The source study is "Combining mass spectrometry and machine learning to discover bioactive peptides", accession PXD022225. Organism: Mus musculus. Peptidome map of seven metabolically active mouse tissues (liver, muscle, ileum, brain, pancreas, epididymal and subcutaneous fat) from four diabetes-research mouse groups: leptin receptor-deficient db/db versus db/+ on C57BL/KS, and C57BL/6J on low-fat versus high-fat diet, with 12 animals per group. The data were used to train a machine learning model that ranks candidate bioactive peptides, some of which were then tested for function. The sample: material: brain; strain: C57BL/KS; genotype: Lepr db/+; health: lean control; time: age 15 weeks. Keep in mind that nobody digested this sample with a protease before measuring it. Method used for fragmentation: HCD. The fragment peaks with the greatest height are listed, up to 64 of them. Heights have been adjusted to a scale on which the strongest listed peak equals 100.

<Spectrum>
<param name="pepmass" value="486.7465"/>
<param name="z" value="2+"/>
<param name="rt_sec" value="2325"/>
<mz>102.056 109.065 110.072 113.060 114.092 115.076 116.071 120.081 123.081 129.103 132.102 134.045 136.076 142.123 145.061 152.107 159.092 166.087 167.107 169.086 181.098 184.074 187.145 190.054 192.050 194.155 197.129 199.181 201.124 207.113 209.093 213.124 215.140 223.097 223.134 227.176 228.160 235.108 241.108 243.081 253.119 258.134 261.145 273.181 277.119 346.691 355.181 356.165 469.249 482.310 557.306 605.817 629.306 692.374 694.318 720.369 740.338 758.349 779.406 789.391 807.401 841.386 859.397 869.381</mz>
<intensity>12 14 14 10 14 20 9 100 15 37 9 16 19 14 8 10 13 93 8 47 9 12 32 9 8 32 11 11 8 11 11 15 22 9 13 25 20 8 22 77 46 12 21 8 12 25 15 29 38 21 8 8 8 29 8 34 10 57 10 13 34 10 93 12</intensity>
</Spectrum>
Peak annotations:
* 166.087 = y1 +F
* 253.119 = y2 +S
* 629.306 = y5 +RGY
* 758.349 = y6 +E
* 859.397 = y7 +T
* 215.140 = b2 +LT
* 557.306 = b5 +ERG
* 720.369 = b6 +Y
* 807.401 = b7 +S
* 235.108 = y2-H2O
* 740.338 = y6-H2O
* 841.386 = y7-H2O
* 197.129 = b2-H2O
* 789.391 = b7-H2O
* 187.145 = a2
* 692.374 = a6
* 779.406 = a7
* 102.056 = imm E
* 120.081 = imm F
* 136.076 = imm Y
Suggested sequence: LTERGYSF [firm]
Molecular formula: C44H65N11O14 | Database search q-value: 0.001 | Precursor neutral mass: 971.478 Da | Stretches of unproven order: R4-G5